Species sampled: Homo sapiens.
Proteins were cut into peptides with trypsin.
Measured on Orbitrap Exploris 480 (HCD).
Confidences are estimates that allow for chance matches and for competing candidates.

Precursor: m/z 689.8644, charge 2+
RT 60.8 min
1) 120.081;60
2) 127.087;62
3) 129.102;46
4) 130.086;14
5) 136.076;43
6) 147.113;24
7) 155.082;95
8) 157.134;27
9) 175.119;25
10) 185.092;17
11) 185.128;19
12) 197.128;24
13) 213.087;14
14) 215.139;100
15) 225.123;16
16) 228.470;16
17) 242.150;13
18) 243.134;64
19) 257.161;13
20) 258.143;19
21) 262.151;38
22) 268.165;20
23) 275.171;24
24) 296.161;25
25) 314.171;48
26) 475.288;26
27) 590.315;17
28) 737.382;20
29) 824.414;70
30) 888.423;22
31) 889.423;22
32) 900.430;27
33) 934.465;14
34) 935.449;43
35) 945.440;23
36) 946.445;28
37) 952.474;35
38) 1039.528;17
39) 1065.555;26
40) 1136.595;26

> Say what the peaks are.
* 147.113 = y1 +K
* 275.171 = y2 +Q
* 475.288 = y4 +TV
* 590.315 = y5 +D
* 737.382 = y6 +F
* 824.414 = y7 +S
* 952.474 = y8 +Q
* 1065.555 = y9 +L
* 1136.595 = y10 +A
* 243.134 = b2 +EL
* 314.171 = b3 +A
* 129.102 = y1-H2O
* 130.086 = y1-NH3
* 257.161 = y2-H2O
* 258.143 = y2-NH3
* 934.465 = y8-H2O
* 935.449 = y8-NH3
* 225.123 = b2-H2O
* 296.161 = b3-H2O
* 215.139 = a2
* 157.134 = int. LA-CO
* 185.128 = int. LA
* 242.150 = int. LQ
* 120.081 = imm(F)

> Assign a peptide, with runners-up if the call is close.
ELALQSFDTVQK (confidence 0.99)

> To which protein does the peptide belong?
ATP-dependent DNA helicase DDX31 (DDX31, Q9H8H2), residues 316 to 327.

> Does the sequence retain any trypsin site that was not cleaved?
Missed cleavages: none.

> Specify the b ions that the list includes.
b2 and b3.